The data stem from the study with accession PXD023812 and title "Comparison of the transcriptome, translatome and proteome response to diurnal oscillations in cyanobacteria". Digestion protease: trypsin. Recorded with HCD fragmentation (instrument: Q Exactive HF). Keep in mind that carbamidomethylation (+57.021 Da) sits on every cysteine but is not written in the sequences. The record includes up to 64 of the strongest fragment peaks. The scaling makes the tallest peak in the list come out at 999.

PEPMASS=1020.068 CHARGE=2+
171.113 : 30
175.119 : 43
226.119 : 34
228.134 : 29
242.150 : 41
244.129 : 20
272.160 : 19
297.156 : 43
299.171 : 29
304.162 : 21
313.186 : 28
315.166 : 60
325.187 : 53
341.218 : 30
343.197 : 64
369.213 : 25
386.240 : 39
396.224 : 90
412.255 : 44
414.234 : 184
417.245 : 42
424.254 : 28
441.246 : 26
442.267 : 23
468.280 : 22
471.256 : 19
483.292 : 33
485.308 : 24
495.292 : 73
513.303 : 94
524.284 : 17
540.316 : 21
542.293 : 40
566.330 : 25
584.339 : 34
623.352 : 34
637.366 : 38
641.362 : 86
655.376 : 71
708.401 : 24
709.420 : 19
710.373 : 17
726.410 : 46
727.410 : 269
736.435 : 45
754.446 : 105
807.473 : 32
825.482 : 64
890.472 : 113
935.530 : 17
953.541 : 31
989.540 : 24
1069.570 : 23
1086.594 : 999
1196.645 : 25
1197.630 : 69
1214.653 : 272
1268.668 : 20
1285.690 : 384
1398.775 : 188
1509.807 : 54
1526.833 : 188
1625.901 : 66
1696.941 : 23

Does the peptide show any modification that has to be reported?
The answer is no.

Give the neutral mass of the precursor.
2038.121 Da. Working: subtract the proton mass 1.00728 from the m/z, then multiply by 2.

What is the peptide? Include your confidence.
1. VAATAVQLAQPVYPNVLER, probability 99%

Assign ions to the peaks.
171.113: b2
175.119: y1
226.119: int(QP)
228.134: int(VQ)
242.150: b3
244.129: int(AAT)
272.160: int(TAV)
297.156: int(AQP)
299.171: int(AVQ)
304.162: y2
313.186: int(QLA)
315.166: int(AATA)
325.187: b4-H2O
341.218: int(VQL)
343.197: b4
386.240: a5
396.224: b5-H2O
412.255: int(AVQL)
414.234: b5
417.245: y3
424.254: int(PNVL)
441.246: int(QLAQ)
485.308: a6
495.292: b6-H2O
513.303: b6
623.352: b7-H2O
641.362: b7
727.410: y6
736.435: b8-H2O
754.446: b8
807.473: b9-H2O
825.482: b9
890.472: y7
935.530: b10-H2O
953.541: b10
989.540: y8
1069.570: y9-NH3
1086.594: y9
1196.645: y10-H2O
1197.630: y10-NH3
1214.653: y10
1268.668: y11-NH3
1285.690: y11
1398.775: y12
1509.807: y13-NH3
1526.833: y13
1625.901: y14
1696.941: y15

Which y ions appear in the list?
y1, y2, y3, y6, y7, y8, y9, y10, y11, y12, y13, y14 and y15.

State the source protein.
Alanine--tRNA ligase (alaS, P74423), residues 328 to 346.

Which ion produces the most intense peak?
What appears at m/z 1086.594 is y9, namely the last 9 residues (PVYPNVLER), charge 1+.